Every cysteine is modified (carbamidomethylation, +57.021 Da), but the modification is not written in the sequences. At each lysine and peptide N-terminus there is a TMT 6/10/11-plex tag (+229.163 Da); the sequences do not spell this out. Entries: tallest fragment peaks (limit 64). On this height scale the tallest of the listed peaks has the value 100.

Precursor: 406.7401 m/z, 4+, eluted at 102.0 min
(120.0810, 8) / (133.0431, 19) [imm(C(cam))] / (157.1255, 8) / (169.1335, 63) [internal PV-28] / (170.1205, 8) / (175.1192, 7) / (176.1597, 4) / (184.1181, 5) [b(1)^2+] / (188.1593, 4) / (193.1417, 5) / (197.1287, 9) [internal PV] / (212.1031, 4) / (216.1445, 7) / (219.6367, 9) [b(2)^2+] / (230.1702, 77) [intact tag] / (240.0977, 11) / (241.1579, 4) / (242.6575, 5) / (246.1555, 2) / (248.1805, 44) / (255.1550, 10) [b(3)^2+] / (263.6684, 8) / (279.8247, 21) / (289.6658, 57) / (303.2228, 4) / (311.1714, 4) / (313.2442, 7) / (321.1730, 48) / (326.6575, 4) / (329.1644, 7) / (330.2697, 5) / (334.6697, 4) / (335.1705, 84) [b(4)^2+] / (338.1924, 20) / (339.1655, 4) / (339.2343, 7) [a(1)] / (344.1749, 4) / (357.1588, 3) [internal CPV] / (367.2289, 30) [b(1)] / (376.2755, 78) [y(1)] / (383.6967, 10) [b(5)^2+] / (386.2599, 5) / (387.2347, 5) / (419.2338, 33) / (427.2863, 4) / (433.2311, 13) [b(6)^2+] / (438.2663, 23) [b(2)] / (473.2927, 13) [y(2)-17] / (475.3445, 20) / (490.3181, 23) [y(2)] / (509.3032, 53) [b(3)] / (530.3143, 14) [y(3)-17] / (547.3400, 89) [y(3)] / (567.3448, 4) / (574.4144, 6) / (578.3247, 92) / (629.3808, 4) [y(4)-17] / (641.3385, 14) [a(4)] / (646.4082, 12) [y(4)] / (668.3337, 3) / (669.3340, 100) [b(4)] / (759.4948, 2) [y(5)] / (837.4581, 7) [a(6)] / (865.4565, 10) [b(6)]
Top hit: HAACPVLVGNK
How sure: firm
Monoisotopic mass: 1622.9332 Da
Precursor error: -1.2 ppm
Matched intensity: 62%
Bond coverage: 10 of 10
Protein match: Prolyl 4-hydroxylase subunit alpha-1 (P4HA1, P13674)
Residues: 500-510
Species: Homo sapiens
Neutral mass: 1622.931 Da
Order taken from the database: none

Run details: Species: Homo sapiens. Cleavage enzyme: trypsin. The spectra come from Q Exactive, and fragmentation was by HCD.